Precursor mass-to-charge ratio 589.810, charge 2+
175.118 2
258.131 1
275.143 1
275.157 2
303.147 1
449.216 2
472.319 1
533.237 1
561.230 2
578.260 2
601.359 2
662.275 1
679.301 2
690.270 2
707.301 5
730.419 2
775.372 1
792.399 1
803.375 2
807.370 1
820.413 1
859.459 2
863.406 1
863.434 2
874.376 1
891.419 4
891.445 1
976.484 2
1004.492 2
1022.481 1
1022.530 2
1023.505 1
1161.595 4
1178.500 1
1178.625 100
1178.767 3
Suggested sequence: RYEEEIALR (confidence 0.99)
PTMs: none
Cleavages seen: 7 of 8
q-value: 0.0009
Order not fixed by the main ion series: I6-A7
Peaks accounted for: 1178.63 is prec, 707.30 is b5, 891.42 is b7, 679.30 is a5, 1004.49 is b8, 1022.53 is y8, 175.12 is y1, 561.23 is b4-NH3, 578.26 is b4, 859.46 is y7, 730.42 is y6, 601.36 is y5, 690.27 is b5-NH3, 449.22 is b3, 472.32 is y4, 303.15 is b2-NH3

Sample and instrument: Proteolysis was carried out with trypsin. The instrument in this experiment was TripleTOF 5600.